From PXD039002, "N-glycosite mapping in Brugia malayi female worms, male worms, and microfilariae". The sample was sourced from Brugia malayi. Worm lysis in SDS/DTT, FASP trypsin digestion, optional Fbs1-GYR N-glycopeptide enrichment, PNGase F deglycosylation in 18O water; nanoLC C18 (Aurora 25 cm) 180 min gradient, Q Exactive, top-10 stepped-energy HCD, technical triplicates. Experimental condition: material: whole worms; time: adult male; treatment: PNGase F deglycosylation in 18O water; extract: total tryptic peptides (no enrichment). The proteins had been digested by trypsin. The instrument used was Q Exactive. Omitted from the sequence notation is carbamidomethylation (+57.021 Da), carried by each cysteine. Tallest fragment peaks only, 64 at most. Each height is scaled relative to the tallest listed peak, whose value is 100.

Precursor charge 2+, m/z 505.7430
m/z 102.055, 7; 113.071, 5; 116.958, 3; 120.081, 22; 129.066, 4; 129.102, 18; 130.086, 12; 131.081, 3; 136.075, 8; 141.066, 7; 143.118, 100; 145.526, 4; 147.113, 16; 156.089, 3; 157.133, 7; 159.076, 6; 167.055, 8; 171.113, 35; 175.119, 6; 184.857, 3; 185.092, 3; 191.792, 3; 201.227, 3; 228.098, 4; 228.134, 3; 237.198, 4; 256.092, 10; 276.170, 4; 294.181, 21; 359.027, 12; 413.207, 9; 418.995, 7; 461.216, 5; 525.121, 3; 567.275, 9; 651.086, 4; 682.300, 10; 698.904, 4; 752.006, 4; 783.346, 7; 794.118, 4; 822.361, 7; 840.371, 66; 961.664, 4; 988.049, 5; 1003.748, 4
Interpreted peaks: 147.113 (y1+ +K), 294.181 (y2+ +F), 567.275 (y5+ +GTD), 682.300 (y6+ +D), 783.346 (y7+ +T), 840.371 (y8+ +G), 171.113 (b2+ +AV), 228.134 (b3+ +G), 129.102 (y1-H2O+), 130.086 (y1-NH3+), 276.170 (y2-H2O+), 822.361 (y8-H2O+), 461.216 (y9-H2O++), 143.118 (a2+), 131.081 (int GT-CO), 141.066 (int GT-H2O), 159.076 (int GT), 120.081 (immonium F)
ID: AVGTDGTDFK
P(correct): 99%
Competing matches: none in contention
Modifications: none
Formula: C43H67N11O17
Theoretical neutral mass: 1009.4716 Da
Intensity explained: 71%
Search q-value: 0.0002
Protein: Bm4826 (Bm4826, A0A0K0JGC3)
Location: 9-18
Taxon: Brugia malayi
Neutral mass: 1009.471 Da
Residues whose order the peaks leave open: A1-V2, G6-D8